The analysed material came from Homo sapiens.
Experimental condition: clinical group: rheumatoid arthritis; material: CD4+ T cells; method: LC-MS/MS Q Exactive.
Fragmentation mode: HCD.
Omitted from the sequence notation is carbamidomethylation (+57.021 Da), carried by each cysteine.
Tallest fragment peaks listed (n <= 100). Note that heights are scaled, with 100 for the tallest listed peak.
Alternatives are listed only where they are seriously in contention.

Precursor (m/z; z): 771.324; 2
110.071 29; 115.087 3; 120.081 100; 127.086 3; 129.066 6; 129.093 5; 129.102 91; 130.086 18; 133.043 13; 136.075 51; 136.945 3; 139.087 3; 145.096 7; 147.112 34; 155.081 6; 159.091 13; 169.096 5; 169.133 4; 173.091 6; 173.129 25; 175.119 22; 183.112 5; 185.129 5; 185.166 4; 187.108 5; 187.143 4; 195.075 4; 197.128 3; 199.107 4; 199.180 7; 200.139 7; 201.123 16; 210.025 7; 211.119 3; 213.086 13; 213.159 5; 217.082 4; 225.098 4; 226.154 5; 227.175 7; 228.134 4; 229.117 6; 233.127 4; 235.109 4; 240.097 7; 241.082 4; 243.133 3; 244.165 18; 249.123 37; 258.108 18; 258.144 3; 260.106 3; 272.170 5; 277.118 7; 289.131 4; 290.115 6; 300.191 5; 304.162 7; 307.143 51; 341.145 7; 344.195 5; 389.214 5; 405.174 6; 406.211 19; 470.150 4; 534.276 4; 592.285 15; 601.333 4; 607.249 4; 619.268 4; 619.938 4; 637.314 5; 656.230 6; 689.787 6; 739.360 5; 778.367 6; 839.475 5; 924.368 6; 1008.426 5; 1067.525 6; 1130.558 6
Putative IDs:
* FEQEN(+0.98)DWWVCK | confident
Modifications: deamidation on N5; Calculated mass: 1540.6293 Da; Protein: Actin-related protein 2/3 complex subunit 1B (ARPC1B, O15143); Protein positions: 125-135; Observed mass: 1540.633 Da
Peaks accounted for: {"120.081": "F immonium", "129.102": "y1-H2O", "130.086": "y1-NH3", "133.043": "C(cam) immonium", "147.112": "y1", "159.091": "W immonium", "249.123": "a2", "277.118": "b2", "289.131": "y2-H2O", "290.115": "y2-NH3", "307.143": "y2", "405.174": "b3", "406.211": "y3", "592.285": "y4", "778.367": "y5", "1008.426": "y7"}